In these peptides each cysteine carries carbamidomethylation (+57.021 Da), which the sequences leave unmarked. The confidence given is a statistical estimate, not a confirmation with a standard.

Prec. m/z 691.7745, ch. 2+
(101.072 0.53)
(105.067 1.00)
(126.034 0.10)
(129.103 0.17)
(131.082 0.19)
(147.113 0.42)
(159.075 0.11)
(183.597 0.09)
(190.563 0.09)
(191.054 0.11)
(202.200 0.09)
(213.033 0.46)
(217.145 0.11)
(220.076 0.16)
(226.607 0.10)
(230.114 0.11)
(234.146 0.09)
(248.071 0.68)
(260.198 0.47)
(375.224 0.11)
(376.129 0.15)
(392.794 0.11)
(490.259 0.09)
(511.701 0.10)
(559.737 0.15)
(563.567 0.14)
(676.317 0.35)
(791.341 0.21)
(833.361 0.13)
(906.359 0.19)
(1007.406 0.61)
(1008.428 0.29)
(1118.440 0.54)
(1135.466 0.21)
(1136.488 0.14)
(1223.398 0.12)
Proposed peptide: SCQTDDGEDDLK (confidence 0.99)
Modified residues: only the fixed ones
Monoisotopic mass: 1381.5304 Da
Precursor error: +3.0 ppm
Intensity explained: 59%
Species: Homo sapiens
Residues whose order the peaks leave open: S1-C2, G7-E8
Fragment ions: y1+ +K 147.113 | y2+ +L 260.198 | y3+ +D 375.224 | y4+ +D 490.259 | y6+ +GE 676.317 | y7+ +D 791.341 | y8+ +D 906.359 | y9+ +T 1007.406 | y10+ +Q 1135.466 | b2+ +SC 248.071 | b3+ +Q 376.129 | y1-H2O+ 129.103 | y10-NH3+ 1118.440 | y10-NH3++ 559.737 | a2+ 220.076 | internal-QT 230.114 | immonium Q 101.072

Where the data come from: The sample was sourced from Homo sapiens. Sample conditions: material: colorectal tissue, microdissected cells (FFPE); clinical group: adenoma. The method of fragmentation was HCD.